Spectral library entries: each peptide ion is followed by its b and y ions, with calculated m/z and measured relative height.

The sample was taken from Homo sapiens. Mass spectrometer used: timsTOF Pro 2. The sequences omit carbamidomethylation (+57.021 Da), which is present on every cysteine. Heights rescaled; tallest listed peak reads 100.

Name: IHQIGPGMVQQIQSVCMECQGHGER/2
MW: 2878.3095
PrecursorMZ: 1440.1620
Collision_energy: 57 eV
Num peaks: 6
379.209 100 b3+
549.314 15 b5+
834.429 48 b8+
843.353 50 y7+
1263.466 14 y10+
1449.567 30 y12+

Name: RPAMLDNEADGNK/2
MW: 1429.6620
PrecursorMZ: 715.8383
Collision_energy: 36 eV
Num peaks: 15
318.177 31 y3+
325.198 60 b3+
433.204 55 y4+
456.239 41 b4+
504.241 100 y5+
569.323 25 b5+
684.350 22 b6+
747.327 49 y7+
798.393 43 b7+
927.435 60 b8+
998.472 18 b9+
1113.499 11 b10+
1177.515 34 y11+
1274.568 56 y12+
1284.564 10 b12+

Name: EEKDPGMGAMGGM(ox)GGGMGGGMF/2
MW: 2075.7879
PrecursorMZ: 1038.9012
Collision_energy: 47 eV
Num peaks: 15
387.187 81 b3+
502.214 100 b4+
599.232 86 y6+
656.253 85 y7+
656.289 67 b6+
713.275 82 y8+
770.296 82 y9+
787.329 67 b7+
844.351 89 b8+
915.388 87 b9+
974.353 69 y11+
1031.374 56 y12+
1046.428 81 b10+
1478.535 54 y17+
1575.588 18 y18+

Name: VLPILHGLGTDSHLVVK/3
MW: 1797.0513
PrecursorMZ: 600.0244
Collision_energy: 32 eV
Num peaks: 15
345.250 39 y3+
458.334 38 y4+
595.393 31 y5+
631.846 100 y12++
670.870 65 b13++
682.425 24 y6+
688.388 48 y13++
727.412 30 b14++
744.930 78 y14++
793.457 91 y15++
797.452 35 y7+
849.999 40 y16++
955.521 38 y9+
1125.626 53 y11+
1262.685 21 y12+

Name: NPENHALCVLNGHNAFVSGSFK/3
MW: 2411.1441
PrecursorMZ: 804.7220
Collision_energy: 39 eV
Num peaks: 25
341.146 31 b3+
525.267 89 y5+
575.786 54 y11++
592.247 100 b5+
624.335 32 y6+
632.807 81 y12++
663.284 34 b6+
689.349 60 y13++
728.841 83 b13++
771.404 36 y7+
776.369 60 b7+
785.863 50 b14++
842.441 49 y8+
875.441 73 y16++
894.915 50 b16++
910.959 61 y17++
936.399 36 b8+
944.450 45 b17++
956.484 38 y9+
979.489 51 y18++
1016.476 34 b19++
1035.468 20 b9+
1133.526 34 b21++
1149.558 19 y21++
1264.607 44 y12+

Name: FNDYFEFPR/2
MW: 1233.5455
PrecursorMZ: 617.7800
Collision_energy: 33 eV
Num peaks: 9
262.119 58 b2+
377.146 77 b3+
419.240 44 y3+
540.209 41 b4+
548.283 82 y4+
695.351 100 y5+
858.414 66 y6+
973.441 46 y7+
1087.484 41 y8+

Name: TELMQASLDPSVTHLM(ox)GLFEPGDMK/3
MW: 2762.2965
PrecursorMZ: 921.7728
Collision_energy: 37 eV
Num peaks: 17
278.153 100 y2+
344.182 72 b3+
547.254 75 y5+
603.281 71 b5+
674.318 59 b6+
676.297 70 y6+
695.828 89 y12++
746.352 92 y13++
874.434 37 b8+
887.929 100 y16++
945.442 75 y17++
989.461 45 b9+
1001.984 77 y18++
1045.500 88 y19++
1081.019 74 y20++
1145.048 48 y21++
1267.110 60 y23++